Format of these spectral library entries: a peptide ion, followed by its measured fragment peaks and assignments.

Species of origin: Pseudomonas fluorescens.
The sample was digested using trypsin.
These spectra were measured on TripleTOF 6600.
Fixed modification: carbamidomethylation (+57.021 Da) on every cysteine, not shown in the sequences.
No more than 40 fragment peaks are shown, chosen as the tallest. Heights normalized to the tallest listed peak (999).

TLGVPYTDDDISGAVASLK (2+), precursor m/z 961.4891
134.994: 33,
187.143: 29 (a2),
215.140: 51 (b2),
233.130: 12,
272.162: 120 (b3),
343.235: 49 (a4),
371.229: 37 (b4),
480.013: 18,
645.390: 11 (y7),
707.252: 14 (internal PYTDDD),
732.428: 49 (y8),
845.513: 17 (y9),
1075.552: 18 (y11),
1152.531: 13,
1190.585: 37 (y12),
1291.635: 81 (y13),
1454.702: 26 (y14),
1551.755: 999 (y15),
1707.841: 11 (y17),
1921.984: 473 (precursor)
Match confidence: secure